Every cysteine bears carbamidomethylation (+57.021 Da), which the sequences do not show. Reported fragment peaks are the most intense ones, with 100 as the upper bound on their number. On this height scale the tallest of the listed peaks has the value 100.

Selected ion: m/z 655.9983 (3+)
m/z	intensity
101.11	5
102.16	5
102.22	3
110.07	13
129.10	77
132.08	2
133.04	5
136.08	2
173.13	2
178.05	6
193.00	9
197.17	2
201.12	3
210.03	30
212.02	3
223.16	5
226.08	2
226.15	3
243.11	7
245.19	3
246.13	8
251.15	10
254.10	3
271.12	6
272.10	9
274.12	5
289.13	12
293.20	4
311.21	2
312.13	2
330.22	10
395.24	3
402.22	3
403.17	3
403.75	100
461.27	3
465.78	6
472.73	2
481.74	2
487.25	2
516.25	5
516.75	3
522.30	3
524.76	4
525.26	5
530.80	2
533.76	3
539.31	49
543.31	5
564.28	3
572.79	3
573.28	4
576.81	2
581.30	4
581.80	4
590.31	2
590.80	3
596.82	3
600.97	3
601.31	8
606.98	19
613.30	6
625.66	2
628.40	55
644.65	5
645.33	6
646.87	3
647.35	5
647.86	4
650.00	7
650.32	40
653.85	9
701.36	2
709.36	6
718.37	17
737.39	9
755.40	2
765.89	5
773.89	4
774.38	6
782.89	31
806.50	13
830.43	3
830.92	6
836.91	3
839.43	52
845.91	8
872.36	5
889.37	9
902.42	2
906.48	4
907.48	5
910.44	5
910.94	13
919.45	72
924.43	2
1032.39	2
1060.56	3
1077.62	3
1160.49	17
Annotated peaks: 522.30 [y4], 806.50 [y6 +KR], 403.75 [y6^2], 461.27 [y7^2 +D], 1077.62 [y9 +GV], 539.31 [y9^2], 596.82 [y10^2 +N(+0.98)], 653.85 [y11^2 +N], 718.37 [y12^2 +E], 782.89 [y13^2 +E], 839.43 [y14^2 +L], 919.45 [y15^2 +C], 613.30 [y15^3], 289.13 [b2 +KC], 402.22 [b3 +L], 889.37 [b7], 1160.49 [b10 +GVD], 395.24 [y6-NH3^2], 530.80 [y9-NH3^2], 645.33 [y11-NH3^2], 709.36 [y12-H2O^2], 773.89 [y13-H2O^2], 774.38 [y13-NH3^2], 830.43 [y14-H2O^2], 830.92 [y14-NH3^2], 910.44 [y15-H2O^2], 910.94 [y15-NH3^2], 271.12 [b2-H2O], 272.10 [b2-NH3], 101.11 [a1], 650.00 [parent-H2O^3], 650.32 [parent-NH3^3], 173.13 [internal-VT-CO], 201.12 [internal-VT], 246.13 [internal-CL-CO], 274.12 [internal-CL], 403.17 [internal-CLE], 133.04 [imm. C(cam)]
Ranked matches:
- KCLEENN(+0.98)GVDKRVTRF - 99%
Mods: deamidation on N7 | Calculated monoisotopic mass: 1964.9738 Da | Mass error: -0.4 ppm | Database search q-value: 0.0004 | Source protein: Excitatory amino acid transporter 1 (SLC1A3, P43003) | Residues: 374-389 | Protein's organism: Homo sapiens

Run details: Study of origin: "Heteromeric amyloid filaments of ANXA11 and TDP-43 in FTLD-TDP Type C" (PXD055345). The sample material stems from Homo sapiens. Experimental condition: material: prefrontal cortex, sarkosyl-insoluble filament extract; clinical group: FTLD-TDP type C; extract: sarkosyl-insoluble, chymotrypsin digest; fraction: 2. Cleaved with chymotrypsin. The spectra come from Q Exactive Plus, and fragmentation was by HCD.